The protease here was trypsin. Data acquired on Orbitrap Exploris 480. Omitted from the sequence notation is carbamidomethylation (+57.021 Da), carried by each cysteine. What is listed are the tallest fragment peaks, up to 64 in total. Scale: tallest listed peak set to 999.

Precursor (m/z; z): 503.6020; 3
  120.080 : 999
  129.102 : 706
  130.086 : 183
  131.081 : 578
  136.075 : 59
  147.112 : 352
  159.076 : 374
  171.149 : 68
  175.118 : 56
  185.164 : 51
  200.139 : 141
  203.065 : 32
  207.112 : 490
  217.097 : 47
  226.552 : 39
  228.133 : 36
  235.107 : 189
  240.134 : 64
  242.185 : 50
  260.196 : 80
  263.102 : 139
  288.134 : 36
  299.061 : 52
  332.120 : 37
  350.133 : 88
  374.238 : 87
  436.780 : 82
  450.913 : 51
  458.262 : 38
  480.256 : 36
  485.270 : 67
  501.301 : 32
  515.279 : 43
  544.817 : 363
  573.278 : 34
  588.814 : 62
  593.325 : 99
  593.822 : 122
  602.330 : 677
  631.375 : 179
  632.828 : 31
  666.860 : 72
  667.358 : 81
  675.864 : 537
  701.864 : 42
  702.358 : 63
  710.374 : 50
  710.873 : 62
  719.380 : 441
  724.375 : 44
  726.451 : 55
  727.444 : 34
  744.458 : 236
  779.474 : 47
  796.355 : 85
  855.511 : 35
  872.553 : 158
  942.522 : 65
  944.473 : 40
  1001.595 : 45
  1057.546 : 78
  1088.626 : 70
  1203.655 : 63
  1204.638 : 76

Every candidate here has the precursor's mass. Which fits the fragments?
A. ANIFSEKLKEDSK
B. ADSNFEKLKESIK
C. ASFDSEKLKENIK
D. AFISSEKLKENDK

Best fit: C
b and y ions matched in the spectrum: 2 for A, 3 for B, 16 for C and 2 for D.

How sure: 0.99
Fragment annotation: 120.08 F immonium, 129.10 y1-H2O, 130.09 y1-NH3, 131.08 a2, 147.11 y1, 159.08 b2, 200.14 internal NI-CO, 203.07 internal DS, 207.11 internal SF-CO, 217.10 internal SF-H2O, 228.13 internal NI, 235.11 internal SF, 242.19 y2-H2O, 260.20 y2, 263.10 internal FD, 288.13 b3-H2O, 350.13 internal SFD, 374.24 y3, 436.78 y7(2+), 450.91 y11(3+), 458.26 internal SEKL, 485.27 y4-H2O, 501.30 y8(2+), 544.82 y9(2+), 593.33 y10-H2O(2+), 593.82 y10-NH3(2+), 602.33 y10(2+), 631.38 y5, 666.86 y11-H2O(2+), 667.36 y11-NH3(2+), 675.86 y11(2+), 710.37 y12-H2O(2+), 710.87 y12-NH3(2+), 719.38 y12(2+), 726.45 y6-H2O, 744.46 y6, 872.55 y7, 1001.60 y8, 1088.63 y9, 1203.66 y10